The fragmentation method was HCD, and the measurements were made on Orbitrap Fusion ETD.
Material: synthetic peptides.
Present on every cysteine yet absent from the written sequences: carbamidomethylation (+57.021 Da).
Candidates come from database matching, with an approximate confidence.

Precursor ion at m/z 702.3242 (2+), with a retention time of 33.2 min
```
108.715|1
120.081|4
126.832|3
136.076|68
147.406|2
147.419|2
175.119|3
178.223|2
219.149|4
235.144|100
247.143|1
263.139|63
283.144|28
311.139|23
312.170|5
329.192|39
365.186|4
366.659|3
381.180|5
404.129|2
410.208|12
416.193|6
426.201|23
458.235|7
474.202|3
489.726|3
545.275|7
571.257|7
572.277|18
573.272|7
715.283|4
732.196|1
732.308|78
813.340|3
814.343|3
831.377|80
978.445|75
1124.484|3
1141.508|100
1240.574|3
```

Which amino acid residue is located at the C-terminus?
R, arginine.

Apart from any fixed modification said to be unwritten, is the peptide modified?
None.

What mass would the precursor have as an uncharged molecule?
The expression (m/z − 1.00728) × 2 evaluates to 1402.634 Da.

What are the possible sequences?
{"YVYFVCNEPGR": 0.99}

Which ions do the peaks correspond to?
120.08 is Imm-F, 136.08 is Imm-Y, 175.12 is y1+, 219.15 is internal FV-CO, 235.14 is a2+, 247.14 is internal FV, 263.14 is b2+, 283.14 is internal YF-CO, 311.14 is internal YF, 312.17 is y3-NH3+, 329.19 is y3+, 366.66 is y6++, 404.13 is internal CNE, 410.21 is internal VYF, 416.19 is y7++, 426.20 is b3+, 458.24 is y4+, 489.73 is y8++, 545.28 is a4+, 571.26 is y9++, 572.28 is y5+, 573.27 is b4+, 715.28 is y6-NH3+, 732.31 is y6+, 831.38 is y7+, 978.45 is y8+, 1124.48 is y9-NH3+, 1141.51 is y9+, 1240.57 is y10+

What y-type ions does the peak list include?
y1, y3, y4, y5, y6, y7, y8, y9 and y10.